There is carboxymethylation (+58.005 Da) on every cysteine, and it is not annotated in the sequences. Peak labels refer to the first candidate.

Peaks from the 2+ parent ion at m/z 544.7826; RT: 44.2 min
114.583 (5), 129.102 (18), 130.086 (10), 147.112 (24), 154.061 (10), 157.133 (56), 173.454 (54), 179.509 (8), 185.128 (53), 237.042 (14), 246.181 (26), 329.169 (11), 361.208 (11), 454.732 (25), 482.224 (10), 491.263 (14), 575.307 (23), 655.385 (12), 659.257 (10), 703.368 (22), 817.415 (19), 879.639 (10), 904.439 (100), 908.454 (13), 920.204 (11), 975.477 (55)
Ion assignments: {"147.112": "y1 +K", "246.181": "y2 +V", "361.208": "y3 +D", "575.307": "y5 +S(fo)V", "703.368": "y6 +Q", "817.415": "y7 +N", "904.439": "y8 +S", "975.477": "y9 +A", "185.128": "b2 +IA", "129.102": "y1-H2O", "130.086": "y1-NH3", "157.133": "a2"}
Peptide: IASNQS(fo)VDVK
Confidence: 85%
Other possibilities: something unlisted (confidence 15%)
Theoretical neutral mass: 1087.5510 Da | Precursor mass error: -0.3 ppm | Explained intensity: 67% | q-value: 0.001 | Order not shown by the fragments: S6-V7

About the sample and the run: The specimen is from Mus musculus. Digestion was done with trypsin. Mass spectrometer: Orbitrap Fusion.